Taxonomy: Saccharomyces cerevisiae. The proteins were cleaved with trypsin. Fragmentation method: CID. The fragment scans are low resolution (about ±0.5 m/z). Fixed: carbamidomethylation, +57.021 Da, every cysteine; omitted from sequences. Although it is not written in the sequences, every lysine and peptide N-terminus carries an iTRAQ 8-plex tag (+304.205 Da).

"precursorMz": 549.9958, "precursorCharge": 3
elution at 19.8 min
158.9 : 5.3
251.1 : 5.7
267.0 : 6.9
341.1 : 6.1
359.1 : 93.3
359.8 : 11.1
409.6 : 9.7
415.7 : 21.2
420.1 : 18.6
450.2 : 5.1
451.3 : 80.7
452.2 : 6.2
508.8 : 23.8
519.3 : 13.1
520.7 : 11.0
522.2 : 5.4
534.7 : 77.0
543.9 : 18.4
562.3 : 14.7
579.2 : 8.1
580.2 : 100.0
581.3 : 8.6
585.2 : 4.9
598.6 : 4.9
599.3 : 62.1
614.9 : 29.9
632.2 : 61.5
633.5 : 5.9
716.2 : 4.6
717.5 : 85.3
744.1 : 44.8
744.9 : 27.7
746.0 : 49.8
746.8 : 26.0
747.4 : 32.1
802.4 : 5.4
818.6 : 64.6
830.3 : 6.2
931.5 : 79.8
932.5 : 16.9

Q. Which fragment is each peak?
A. y1 451.3, y2 580.2, y3 717.5, y3++ 359.1, y4 830.3, y4++ 415.7, y5++ 508.8, y7++ 614.9, b1 420.1, b2 519.3, b3 632.2, b4 818.6, b4++ 409.6, b5 931.5, b6++ 534.7, b7++ 599.3, y2-H2O 562.3, prec-H2O+++ 543.9, immonium W 158.9, y1 isotope 452.2, y2 isotope 581.3, b5 isotope 932.5

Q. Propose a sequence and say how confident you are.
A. DVIWLHEK (confidence 99%)

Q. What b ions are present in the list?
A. b1, b2, b3, b4, b5, b6 and b7.

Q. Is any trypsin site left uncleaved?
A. No site was missed.

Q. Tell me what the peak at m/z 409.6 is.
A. The peak at m/z 409.6 is b4++: the first 4 residues (DVIW), charge 2+.

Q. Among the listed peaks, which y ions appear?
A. y1, y2, y3, y4, y5 and y7.